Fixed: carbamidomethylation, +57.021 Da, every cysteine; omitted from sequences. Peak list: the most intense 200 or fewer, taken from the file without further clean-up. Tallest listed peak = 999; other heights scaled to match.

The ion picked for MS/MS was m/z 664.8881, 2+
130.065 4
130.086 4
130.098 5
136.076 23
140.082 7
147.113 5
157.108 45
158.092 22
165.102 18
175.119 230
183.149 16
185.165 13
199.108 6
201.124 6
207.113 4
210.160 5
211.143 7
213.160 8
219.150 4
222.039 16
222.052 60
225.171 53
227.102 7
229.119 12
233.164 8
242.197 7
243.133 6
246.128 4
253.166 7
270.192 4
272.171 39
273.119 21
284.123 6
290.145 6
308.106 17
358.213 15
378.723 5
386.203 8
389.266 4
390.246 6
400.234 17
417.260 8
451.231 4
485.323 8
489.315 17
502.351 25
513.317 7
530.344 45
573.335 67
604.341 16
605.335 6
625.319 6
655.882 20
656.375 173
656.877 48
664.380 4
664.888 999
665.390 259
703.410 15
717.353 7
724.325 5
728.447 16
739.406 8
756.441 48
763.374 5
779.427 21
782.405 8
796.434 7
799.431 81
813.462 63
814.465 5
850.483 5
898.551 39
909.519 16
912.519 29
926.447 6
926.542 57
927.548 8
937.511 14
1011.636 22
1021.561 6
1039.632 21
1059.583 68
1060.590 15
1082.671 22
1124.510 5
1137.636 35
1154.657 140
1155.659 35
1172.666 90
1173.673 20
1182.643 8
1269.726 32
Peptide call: none found
Measured neutral mass: 1327.762 Da

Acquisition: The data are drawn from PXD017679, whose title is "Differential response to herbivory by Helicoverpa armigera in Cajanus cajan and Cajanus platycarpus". Taxon: Cajanus cajan. The sample: material: leaf. The protease here was trypsin. The instrument was Q Exactive HF.